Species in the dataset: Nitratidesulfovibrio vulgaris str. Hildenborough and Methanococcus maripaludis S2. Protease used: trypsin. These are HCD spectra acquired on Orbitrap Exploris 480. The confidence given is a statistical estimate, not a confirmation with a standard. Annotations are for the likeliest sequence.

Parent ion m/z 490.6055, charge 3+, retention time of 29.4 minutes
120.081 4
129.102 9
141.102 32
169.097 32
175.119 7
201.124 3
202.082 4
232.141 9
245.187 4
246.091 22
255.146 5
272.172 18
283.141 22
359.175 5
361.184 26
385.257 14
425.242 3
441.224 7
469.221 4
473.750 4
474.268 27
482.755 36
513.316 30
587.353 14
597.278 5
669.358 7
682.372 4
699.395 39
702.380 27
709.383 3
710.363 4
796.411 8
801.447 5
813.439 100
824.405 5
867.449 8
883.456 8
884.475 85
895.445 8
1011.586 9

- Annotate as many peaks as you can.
  y1 (175.119) | y2 (232.141) | y3 (361.184) | y4 (474.268) | y5 (587.353) | y6 (702.380) | y7 (801.447) | y9 (1011.586) | b2 (202.082) | b6 (669.358) | b8 (883.456) | internal PIVD (425.242)

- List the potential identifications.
    NSEKPIVDLIEGR: 99%

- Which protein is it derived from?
  Archaeal Lon protease (lon, Q6LY07, Methanococcus maripaludis), residues 83 to 95.

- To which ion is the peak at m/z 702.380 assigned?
  m/z 702.380 is due to y6, that is, the last 6 residues (DLIEGR), charge 1+.

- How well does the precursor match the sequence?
  Theoretical m/z 490.6035; mass error +4.2 ppm.

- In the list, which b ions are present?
  b2, b6 and b8.